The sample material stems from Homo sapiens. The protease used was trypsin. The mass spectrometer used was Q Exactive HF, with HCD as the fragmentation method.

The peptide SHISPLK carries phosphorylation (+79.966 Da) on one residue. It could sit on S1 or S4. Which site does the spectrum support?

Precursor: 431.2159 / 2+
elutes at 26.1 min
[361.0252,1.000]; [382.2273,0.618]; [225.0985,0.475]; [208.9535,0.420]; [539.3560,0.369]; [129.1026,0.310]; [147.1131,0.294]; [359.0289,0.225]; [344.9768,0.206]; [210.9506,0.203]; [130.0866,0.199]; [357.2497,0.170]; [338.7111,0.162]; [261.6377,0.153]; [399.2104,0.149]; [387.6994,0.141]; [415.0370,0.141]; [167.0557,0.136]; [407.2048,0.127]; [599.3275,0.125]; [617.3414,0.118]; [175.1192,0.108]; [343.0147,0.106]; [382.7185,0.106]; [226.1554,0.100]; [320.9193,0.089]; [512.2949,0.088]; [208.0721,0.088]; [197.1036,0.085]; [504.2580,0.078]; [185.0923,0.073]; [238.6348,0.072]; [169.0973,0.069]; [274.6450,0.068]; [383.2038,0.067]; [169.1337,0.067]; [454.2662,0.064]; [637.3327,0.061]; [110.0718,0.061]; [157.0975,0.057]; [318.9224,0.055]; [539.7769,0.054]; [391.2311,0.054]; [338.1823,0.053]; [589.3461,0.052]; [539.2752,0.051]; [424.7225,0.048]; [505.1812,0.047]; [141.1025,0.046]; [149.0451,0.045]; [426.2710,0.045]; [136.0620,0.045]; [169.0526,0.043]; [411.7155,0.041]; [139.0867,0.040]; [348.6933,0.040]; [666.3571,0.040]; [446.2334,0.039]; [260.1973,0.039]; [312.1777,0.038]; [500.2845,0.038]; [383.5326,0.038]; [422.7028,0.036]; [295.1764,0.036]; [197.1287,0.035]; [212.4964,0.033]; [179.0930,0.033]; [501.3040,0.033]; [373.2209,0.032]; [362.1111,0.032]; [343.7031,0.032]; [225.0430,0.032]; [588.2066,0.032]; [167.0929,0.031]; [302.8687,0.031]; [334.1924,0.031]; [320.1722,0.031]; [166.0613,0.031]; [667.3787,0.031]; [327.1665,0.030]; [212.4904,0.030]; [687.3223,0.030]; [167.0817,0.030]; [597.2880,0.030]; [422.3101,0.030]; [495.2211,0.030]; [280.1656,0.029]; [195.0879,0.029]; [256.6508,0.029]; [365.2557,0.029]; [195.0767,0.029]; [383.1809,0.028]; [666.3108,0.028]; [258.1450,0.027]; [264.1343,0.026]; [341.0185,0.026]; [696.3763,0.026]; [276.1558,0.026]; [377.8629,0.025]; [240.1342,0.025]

Modification site S4, peptide SHIS(+79.97)PLK. A fit to b2 at 225.0985, y6^2+ at 387.6994 and y5 at 637.3327 is obtained with S4 and not with S1.

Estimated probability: 98%
Ions assigned: 110.0718 is immonium H | 129.1026 is y1-18 | 130.0866 is y1-17 | 147.1131 is y1 | 197.1036 is a2 | 225.0985 is b2 | 260.1973 is y2 | 320.1722 is b3-18 | 338.1823 is b3 | 338.7111 is y6-98^2+ | 357.2497 is y3 | 382.2273 is precursor-98^2+ | 387.6994 is y6^2+ | 407.2048 is b4-98 | 422.7028 is precursor-17^2+ | 426.2710 is y4-98 | 504.2580 is b5-98 | 505.1812 is b4 | 539.3560 is y5-98 | 617.3414 is b6-98 | 637.3327 is y5